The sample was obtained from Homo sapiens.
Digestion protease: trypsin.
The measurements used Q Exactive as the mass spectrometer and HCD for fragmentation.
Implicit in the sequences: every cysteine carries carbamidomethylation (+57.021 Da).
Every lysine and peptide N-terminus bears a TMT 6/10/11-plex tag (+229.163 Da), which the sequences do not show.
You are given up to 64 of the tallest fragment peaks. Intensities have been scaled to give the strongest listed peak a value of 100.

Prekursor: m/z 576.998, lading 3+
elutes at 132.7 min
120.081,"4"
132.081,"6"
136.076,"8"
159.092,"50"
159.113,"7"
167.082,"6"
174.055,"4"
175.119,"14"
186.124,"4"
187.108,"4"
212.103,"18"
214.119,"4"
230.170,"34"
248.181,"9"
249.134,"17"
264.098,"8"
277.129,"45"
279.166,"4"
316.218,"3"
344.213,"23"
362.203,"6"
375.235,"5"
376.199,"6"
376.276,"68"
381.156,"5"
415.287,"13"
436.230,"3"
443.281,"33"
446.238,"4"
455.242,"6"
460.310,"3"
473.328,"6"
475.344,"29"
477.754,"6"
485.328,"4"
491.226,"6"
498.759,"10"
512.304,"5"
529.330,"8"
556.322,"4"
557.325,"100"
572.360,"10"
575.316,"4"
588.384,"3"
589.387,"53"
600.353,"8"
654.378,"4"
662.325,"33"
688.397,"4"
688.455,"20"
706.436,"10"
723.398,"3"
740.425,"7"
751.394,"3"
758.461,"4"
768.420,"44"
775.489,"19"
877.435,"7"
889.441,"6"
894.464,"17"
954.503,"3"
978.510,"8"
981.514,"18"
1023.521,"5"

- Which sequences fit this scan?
  NVNPNWSVNVK
Estimated probability: 0.99

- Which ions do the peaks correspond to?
  159.092: Imm-W, 159.113: int(SV-28), 186.124: int(VN-28), 187.108: int(SV), 212.103: int(NP), 214.119: int(VN), 230.170: cleaved tag, 316.218: a1, 344.213: b1, 376.276: y1, 415.287: a2, 443.281: b2, 475.344: y2, 529.330: a3, 557.325: b3, 572.360: y3-17, 589.387: y3, 654.378: b4, 688.455: y4, 740.425: a5, 751.394: b5-17, 758.461: y5-17, 768.420: b5, 775.489: y5, 954.503: b6, 1023.521: b7-18

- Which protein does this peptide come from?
  Serine/threonine-protein kinase DCLK1 (DCLK1, O15075), residues 145 to 155; number of other genes with the same peptide: 1.

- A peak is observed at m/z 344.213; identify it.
  The ion observed at m/z 344.213 is b1. It represents the first residue (N), charge 1+.